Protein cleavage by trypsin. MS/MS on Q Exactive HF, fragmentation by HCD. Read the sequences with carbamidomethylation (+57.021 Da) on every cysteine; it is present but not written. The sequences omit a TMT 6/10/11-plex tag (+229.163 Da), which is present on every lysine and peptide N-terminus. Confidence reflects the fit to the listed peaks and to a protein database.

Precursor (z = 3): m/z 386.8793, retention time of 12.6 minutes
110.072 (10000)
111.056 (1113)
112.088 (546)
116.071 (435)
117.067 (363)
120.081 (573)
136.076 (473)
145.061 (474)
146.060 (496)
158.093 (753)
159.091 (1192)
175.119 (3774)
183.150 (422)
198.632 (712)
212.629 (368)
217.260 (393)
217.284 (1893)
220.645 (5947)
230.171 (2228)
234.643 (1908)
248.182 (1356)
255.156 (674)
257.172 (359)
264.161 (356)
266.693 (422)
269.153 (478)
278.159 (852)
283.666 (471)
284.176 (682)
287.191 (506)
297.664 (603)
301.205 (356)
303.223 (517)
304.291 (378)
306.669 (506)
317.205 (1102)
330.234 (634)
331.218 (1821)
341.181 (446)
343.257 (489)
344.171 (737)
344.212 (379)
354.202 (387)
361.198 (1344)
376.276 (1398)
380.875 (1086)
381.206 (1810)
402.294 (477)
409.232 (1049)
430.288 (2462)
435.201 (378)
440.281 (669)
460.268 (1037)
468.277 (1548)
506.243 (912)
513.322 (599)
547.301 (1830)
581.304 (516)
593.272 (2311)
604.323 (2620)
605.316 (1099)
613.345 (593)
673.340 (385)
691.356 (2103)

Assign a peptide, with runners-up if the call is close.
{"THSGSVWR": "secure, 99%"}

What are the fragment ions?
immonium H at 110.07, immonium R-NH3 at 112.09, internal-SG-CO at 117.07, internal-SG at 145.06, y1-NH3 at 158.09, immonium W at 159.09, y1 at 175.12, tag ion at 230.17, b2++ at 234.64, b3-H2O++ at 269.15, b3++ at 278.16, b4-H2O++ at 297.66, a1 at 303.22, b4++ at 306.67, b1 at 331.22, b5-H2O++ at 341.18, y2-NH3 at 344.17, y2 at 361.20, p-H2O+++ at 380.88, p-NH3+++ at 381.21, a2 at 440.28, y3 at 460.27, b2 at 468.28, y4 at 547.30, y5 at 604.32, y6-H2O at 673.34, y6 at 691.36